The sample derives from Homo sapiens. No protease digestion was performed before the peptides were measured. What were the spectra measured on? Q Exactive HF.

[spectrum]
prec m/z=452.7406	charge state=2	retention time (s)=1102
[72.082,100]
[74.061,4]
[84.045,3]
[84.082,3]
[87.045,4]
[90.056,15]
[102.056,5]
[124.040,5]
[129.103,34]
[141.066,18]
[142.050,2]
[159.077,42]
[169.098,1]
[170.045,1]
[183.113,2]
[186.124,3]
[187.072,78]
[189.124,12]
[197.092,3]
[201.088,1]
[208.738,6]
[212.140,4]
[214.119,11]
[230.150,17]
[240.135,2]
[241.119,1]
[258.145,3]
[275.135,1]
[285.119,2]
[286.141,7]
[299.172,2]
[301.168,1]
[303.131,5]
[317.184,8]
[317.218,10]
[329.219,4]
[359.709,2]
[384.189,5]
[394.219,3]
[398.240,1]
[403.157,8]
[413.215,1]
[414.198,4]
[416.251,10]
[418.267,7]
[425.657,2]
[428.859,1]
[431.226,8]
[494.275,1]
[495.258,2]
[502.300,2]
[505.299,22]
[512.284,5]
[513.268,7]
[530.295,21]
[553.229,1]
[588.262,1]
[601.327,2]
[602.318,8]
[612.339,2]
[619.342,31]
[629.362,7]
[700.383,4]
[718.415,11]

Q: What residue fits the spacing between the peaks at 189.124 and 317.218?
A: Gap 128.094: lysine (K), residue mass 128.095.

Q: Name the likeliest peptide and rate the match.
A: GEVNSTKVA
Match confidence: confident

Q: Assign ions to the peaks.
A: Imm-V = 72.08, Imm-T = 74.06, Imm-E-H2O = 84.05, Imm-K-NH3 = 84.08, y1 = 90.06, Imm-E = 102.06, a2 = 159.08, VN-CO internal = 186.12, b2 = 187.07, y2 = 189.12, TK-H2O internal = 212.14, VN internal = 214.12, TK internal = 230.15, a3 = 258.15, NST-H2O internal = 285.12, b3 = 286.14, STK-H2O internal = 299.17, y6-H2O^2 = 301.17, NST internal = 303.13, STK internal = 317.18, y3 = 317.22, TKV internal = 329.22, y7^2 = 359.71, STKV internal = 416.25, y4 = 418.27, NSTK internal = 431.23, y5 = 505.30, b6 = 588.26, y6-H2O = 601.33, y6-NH3 = 602.32, y6 = 619.34, y7 = 718.42

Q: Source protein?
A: Protein SCAF11 (SCAF11, Q99590), residues 1422 to 1430.

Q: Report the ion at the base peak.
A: Peak m/z 72.082 -> Imm-V: the immonium ion of valine.